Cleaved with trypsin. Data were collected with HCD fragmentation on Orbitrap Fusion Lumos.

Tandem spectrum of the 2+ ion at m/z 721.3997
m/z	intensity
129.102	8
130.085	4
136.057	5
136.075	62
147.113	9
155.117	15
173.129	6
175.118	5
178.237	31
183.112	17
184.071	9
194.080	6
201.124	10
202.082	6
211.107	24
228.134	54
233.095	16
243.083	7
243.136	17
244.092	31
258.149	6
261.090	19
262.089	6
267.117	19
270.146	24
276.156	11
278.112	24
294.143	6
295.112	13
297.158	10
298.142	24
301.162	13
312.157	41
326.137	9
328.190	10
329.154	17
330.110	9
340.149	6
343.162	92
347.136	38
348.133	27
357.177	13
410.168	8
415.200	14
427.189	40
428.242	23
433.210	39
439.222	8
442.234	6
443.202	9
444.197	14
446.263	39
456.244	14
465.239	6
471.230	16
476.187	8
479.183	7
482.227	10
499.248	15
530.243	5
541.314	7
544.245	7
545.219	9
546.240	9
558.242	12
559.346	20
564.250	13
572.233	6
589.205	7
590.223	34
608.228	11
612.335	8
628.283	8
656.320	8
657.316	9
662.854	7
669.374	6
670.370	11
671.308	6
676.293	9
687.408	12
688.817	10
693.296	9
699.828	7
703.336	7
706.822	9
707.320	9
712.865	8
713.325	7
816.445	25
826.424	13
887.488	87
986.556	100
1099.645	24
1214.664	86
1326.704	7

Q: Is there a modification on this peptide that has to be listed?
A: Nope.

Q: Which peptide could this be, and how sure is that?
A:
#1 VQDIVAEQLGIEK | 99%

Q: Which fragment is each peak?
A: 147.113 is y1, 276.156 is y2, 446.263 is y4, 559.346 is y5, 687.408 is y6, 816.445 is y7, 887.488 is y8, 986.556 is y9, 1099.645 is y10, 1214.664 is y11, 228.134 is b2, 343.162 is b3, 456.244 is b4, 129.102 is y1-H2O, 130.085 is y1-NH3, 258.149 is y2-H2O, 670.370 is y6-NH3, 541.314 is y10-H2O 2+, 662.854 is y12-H2O 2+, 211.107 is b2-NH3, 326.137 is b3-NH3, 439.222 is b4-NH3, 328.190 is internal DIV, 357.177 is internal QDI, 442.234 is internal AEQL